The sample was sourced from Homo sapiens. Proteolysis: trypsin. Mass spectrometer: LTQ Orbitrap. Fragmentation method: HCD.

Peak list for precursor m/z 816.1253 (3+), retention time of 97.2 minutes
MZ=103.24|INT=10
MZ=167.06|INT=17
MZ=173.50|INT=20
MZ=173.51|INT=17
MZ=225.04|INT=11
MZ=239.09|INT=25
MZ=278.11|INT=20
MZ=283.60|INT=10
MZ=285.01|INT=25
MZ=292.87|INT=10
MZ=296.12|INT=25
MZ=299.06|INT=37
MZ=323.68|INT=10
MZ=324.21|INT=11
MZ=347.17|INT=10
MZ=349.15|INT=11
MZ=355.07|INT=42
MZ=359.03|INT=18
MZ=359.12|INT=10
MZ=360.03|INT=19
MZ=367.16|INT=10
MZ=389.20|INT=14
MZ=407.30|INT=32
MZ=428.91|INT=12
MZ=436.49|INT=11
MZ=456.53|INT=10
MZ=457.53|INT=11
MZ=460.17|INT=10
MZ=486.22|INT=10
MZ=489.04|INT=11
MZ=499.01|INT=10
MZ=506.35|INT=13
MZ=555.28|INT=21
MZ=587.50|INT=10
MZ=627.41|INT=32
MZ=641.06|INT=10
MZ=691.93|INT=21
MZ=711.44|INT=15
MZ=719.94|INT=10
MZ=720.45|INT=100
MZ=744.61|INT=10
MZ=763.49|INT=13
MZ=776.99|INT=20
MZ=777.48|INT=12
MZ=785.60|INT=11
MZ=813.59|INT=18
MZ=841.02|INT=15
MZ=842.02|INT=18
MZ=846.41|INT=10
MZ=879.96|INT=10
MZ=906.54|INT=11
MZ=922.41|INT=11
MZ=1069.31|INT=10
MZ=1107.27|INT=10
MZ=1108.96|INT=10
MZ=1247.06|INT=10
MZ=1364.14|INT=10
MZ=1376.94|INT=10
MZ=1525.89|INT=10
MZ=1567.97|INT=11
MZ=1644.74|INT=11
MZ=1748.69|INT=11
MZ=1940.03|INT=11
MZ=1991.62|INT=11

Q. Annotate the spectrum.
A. 389.20 = y4 | 813.59 = b3 +[TMT6plex]-K[TMT6plex]II | 407.30 = b3++ | 506.35 = b5++ +PT | 627.41 = b7++ +LE | 691.93 = b8++ +E | 720.45 = b9++ +G | 776.99 = b10++ +L | 841.02 = b11++ +Q | 555.28 = y6-H3PO4 | 711.44 = b9-H2O++ | 785.60 = a3

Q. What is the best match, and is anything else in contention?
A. [TMT6plex]-K[TMT6plex]IIPTLEEGLQLPS[Phospho]PTAT, 99%

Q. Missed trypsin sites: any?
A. Cleavage was missed after K1, for a total of 1.

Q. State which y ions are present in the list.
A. y4.

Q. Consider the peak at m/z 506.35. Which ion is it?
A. The ion b5++ accounts for m/z 506.35: the first 5 residues (KIIPT), charge 2+.

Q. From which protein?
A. Heterogeneous nuclear ribonucleoprotein K (HNRNPK, P61978), residues 103 to 120.